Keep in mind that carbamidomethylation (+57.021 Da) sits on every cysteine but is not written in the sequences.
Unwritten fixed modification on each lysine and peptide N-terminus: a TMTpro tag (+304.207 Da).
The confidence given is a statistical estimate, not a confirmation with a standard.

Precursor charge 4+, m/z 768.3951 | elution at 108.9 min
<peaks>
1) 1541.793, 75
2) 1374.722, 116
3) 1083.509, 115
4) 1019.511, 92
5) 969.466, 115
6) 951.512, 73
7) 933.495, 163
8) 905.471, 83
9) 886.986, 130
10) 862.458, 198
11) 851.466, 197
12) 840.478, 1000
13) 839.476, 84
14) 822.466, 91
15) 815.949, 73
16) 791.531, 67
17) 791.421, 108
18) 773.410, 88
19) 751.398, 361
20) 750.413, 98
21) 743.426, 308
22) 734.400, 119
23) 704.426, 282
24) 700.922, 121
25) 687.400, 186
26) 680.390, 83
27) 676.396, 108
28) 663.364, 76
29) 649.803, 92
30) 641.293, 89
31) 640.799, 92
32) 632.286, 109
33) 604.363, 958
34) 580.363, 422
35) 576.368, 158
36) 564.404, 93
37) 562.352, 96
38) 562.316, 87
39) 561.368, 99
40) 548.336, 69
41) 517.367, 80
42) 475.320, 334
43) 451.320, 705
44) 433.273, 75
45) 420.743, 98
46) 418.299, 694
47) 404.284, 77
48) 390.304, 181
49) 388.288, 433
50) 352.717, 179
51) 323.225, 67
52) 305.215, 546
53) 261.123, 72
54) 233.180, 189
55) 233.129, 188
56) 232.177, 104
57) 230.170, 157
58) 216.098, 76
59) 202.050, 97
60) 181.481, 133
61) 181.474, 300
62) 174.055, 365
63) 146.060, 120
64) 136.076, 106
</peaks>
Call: LGEM(ox)W(diox)NNTAADDKQPYEK [fairly confident]
Formula: C115[13C]21H211N27[15N]6O44S
Calculated monoisotopic mass: 3069.5535 Da
Error: -0.7 ppm
Matched intensity: 66%
Bond coverage: 14 of 17
Order taken from the database: N7-T8, K13-Q14
What each peak is:
136.076: imm(Y)
216.098: int. NT
233.129: int. PY-28
261.123: int. PY
305.215: tag ion
390.304: a1
418.299: b1
420.743: y4(2+)
451.320: y1
475.320: b2
548.336: int. DK
561.368: int. KQ
562.352: y2-18
576.368: a3
580.363: y2
604.363: b3
663.364: y12(3+)
676.396: int. DKQ
687.400: b4-64
700.922: y6(2+)
734.400: int. ADDK
743.426: y3
751.398: b4
791.421: int. DDKQ
815.949: y8(2+)
822.466: y4-18
840.478: y4
851.466: y9(2+)
886.986: y10(2+)
905.471: b5-64
951.512: y5-17
969.466: b5
1019.511: b6-64
1083.509: b6

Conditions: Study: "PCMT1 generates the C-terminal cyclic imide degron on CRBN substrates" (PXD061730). The study covers Homo sapiens and Mus musculus. Protease for the digest: trypsin. Acquired on Orbitrap Eclipse with HCD.